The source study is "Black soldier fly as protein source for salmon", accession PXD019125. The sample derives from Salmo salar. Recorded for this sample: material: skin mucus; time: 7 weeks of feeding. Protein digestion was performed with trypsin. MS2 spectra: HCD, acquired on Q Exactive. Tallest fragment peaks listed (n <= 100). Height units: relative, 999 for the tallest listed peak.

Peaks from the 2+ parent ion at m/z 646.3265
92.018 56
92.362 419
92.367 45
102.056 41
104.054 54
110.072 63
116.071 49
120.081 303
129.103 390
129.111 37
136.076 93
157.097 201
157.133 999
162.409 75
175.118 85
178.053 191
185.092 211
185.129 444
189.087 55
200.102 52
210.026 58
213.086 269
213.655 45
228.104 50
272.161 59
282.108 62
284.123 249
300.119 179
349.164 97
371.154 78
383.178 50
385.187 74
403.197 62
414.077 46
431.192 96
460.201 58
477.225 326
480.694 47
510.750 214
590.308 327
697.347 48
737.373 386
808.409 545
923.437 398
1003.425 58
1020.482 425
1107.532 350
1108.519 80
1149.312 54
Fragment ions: 120.081: immonium F, 157.097: SP-CO internal, 157.133: a(2), 175.118: y(1), 185.092: SP internal, 185.129: b(2), 200.102: QA internal, 213.086: PD internal, 272.161: b(3), 282.108: SPD-H2O internal, 284.123: PDA internal, 300.119: SPD internal, 349.164: y(3), 371.154: SPDA internal, 431.192: PDAF internal, 460.201: y(4)-NH3, 477.225: y(4), 510.750: y(9)++, 590.308: y(5), 737.373: y(6), 808.409: y(7), 923.437: y(8), 1020.482: y(9), 1107.532: y(10)
Match: AISPDAFIQACR, probability 99%
PTMs: none
Chemical formula: C56H90N16O17S
Error: -0.5 ppm
Backbone bonds with an ion: 9 of 11
Protein match: Intestinal mucin-like protein (LOC106587441, A0ABM3E130)
Position in protein: 461-472
Species: Salmo salar
Residues the ladder does not order: A1-I2, A10-C11